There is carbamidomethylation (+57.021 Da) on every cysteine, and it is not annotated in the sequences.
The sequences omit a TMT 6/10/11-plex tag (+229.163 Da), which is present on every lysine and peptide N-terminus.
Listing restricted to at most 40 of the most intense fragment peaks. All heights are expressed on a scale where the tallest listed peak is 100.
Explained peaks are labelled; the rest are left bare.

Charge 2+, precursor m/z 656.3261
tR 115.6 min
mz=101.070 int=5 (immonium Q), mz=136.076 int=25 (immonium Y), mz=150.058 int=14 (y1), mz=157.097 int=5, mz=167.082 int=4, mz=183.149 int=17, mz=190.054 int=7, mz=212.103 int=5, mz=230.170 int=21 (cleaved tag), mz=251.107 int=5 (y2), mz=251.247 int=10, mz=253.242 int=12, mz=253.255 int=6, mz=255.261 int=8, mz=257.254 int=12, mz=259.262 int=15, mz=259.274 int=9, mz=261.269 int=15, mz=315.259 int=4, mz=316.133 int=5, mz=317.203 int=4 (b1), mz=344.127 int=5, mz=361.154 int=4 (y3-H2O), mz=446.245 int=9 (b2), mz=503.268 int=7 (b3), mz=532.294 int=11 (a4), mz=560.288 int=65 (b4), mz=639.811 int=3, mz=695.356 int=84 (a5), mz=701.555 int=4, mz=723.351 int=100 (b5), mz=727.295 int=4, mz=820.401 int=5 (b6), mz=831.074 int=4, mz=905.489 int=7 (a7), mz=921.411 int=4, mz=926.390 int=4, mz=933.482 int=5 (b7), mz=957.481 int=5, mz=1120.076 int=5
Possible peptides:
  SEGGYPIQTM [high]
Theoretical neutral mass: 1310.6379 Da
Error: -0.2 ppm
Explained intensity: 68%
Bond coverage: 9 of 9
Source protein: Blast:Synaptogenesis protein syg-2 (MGAL_10B094531, A0A8B6EGX5)
Residues: 138-147
Organism: Mytilus galloprovincialis
Measured neutral mass: 1310.638 Da
Order not shown by the fragments: none

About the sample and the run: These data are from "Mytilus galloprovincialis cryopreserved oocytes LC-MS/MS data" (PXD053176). Sample: Mytilus galloprovincialis. The digestion used trypsin. Acquired on LTQ Orbitrap Elite.